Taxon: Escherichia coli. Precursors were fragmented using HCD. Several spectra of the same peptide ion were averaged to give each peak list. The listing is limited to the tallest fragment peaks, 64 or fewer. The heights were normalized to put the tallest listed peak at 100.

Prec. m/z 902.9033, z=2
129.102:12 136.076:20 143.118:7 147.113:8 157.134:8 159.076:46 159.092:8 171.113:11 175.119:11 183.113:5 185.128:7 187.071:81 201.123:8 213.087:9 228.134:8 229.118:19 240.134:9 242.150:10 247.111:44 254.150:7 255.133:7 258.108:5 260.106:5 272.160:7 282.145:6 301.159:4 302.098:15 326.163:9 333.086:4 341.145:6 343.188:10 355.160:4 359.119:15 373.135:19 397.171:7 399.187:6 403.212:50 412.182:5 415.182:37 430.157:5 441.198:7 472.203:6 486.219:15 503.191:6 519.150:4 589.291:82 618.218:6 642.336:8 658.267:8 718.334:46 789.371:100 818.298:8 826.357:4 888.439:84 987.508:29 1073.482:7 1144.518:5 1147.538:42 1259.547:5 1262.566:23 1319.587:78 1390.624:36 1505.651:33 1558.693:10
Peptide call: DALDAGDC[Carbamidomethyl]VVAEWRPM
Confidence: 99%
Runners-up: none found
PTMs: carbamidomethylation on C8
Molecular formula: C76H117N21O26S2
Species: Escherichia coli
Stretches of unproven order: D1-A2, P15-M16
Peaks accounted for: [(143.118, "int(VA-CO)"), (157.134, "int(AL-CO)"), (159.076, "a2"), (159.092, "imm(W)"), (171.113, "int(VA)"), (185.128, "int(AL)"), (187.071, "b2"), (201.123, "int(LD-CO)"), (229.118, "int(LD)"), (247.111, "y2"), (260.106, "int(C[Carbamidomethyl]V)"), (272.160, "a3"), (282.145, "b3-H2O"), (333.086, "int(GDC[Carbamidomethyl])"), (343.188, "int(WR)"), (359.119, "int(DAGD)"), (397.171, "b4-H2O"), (403.212, "y3"), (415.182, "b4"), (486.219, "b5"), (589.291, "y4"), (658.267, "b7"), (718.334, "y5"), (789.371, "y6"), (818.298, "b8"), (888.439, "y7"), (987.508, "y8"), (1147.538, "y9"), (1262.566, "y10"), (1319.587, "y11"), (1390.624, "y12"), (1505.651, "y13"), (1558.693, "b14")]